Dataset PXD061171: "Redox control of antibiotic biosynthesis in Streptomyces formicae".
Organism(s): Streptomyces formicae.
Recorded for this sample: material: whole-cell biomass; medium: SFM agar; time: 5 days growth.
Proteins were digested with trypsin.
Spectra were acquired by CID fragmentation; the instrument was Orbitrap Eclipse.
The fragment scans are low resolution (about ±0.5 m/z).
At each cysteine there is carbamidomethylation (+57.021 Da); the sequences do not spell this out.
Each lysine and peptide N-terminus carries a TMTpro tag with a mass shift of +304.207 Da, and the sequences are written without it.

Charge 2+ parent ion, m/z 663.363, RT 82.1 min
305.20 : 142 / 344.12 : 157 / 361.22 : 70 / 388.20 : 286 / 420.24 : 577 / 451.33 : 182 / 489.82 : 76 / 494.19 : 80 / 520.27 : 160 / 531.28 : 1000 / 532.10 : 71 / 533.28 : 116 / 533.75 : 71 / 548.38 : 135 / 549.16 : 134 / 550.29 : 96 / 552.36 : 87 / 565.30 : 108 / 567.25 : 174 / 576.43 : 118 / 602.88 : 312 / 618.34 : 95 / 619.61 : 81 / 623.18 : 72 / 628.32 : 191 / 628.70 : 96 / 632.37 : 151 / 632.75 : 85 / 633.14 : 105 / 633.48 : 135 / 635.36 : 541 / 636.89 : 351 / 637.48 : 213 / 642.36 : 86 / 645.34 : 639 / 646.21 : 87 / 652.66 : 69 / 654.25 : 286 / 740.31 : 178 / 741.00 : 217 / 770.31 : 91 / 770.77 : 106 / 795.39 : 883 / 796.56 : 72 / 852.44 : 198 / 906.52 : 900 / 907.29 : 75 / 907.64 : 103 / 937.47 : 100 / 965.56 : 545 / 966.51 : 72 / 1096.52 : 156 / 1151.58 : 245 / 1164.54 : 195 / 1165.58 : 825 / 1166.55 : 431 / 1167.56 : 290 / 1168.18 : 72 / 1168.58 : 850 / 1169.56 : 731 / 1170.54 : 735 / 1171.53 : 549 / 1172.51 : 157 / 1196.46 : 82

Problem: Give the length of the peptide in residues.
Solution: 8 residues in total.

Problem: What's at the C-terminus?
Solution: Arginine (R).

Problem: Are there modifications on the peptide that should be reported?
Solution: No, none.

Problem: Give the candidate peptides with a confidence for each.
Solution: DFVEGIWR
Probability: 99%
Lower-ranked matches: none close

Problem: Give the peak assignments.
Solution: 361.22: y(2); 531.28: y(4); 906.52: y(7); 420.24: b(1); 567.25: b(2); 795.39: b(4); 852.44: b(5); 965.56: b(6); 1151.58: b(7); 642.36: y(5)-H2O; 654.25: precursor-H2O++; 532.10: y(4) isotope; 796.56: b(4) isotope; 966.51: b(6) isotope

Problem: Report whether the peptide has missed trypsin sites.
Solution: There are none.

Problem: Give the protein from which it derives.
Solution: Sugar phosphate isomerase/epimerase (KY5_4514, A0A291QD33), residues 136 to 143.